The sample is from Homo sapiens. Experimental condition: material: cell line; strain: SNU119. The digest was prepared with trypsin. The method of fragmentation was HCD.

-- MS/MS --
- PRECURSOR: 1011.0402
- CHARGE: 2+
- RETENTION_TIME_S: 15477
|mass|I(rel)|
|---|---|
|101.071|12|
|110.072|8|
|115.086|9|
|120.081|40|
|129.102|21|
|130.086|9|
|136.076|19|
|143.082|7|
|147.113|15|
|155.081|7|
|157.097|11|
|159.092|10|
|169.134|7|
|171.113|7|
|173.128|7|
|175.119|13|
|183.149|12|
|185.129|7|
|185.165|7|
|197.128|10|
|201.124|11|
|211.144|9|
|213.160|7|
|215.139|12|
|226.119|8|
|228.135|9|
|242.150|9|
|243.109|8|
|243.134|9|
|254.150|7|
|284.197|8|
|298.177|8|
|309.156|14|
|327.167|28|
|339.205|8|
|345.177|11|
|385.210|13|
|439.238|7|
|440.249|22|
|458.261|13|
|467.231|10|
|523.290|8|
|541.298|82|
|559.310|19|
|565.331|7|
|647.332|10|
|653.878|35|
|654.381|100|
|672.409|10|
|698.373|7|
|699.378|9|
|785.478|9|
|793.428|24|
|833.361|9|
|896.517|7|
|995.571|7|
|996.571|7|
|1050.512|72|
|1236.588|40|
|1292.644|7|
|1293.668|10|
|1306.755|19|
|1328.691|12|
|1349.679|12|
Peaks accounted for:
120.08 imm. F
129.10 a1+
130.09 y1-NH3+
147.11 y1+
157.10 b1+
159.09 imm. W
171.11 int(VA)
197.13 int(TL-H2O)
201.12 y2-NH3+
215.14 int(TL)
226.12 b2-H2O+
327.17 b3-H2O+
345.18 b3+
440.25 b4-H2O+
458.26 b4+
541.30 b5-H2O+
559.31 b5+
565.33 y5+
654.38 b6-H2O+
785.48 b7+
793.43 y7+
1050.51 y9+
1236.59 y10+
1349.68 y11+
Interpretation: (carb)-LSTLTLLWPC(cam)PMTFVAK (0.99)
Modifications: carbamylation on the N-terminus and carbamidomethylation on C10
Elemental formula: C94H149N21O24S2
Precursor mass error: +6.6 ppm
Matched intensity: 60%
Protein: ATP-dependent RNA helicase DHX30 (DHX30, Q7L2E3)
Species: Homo sapiens
Observed mass: 2020.066 Da
Order not shown by the fragments: S2-T3, P9-C10, P11-M12, T13-A16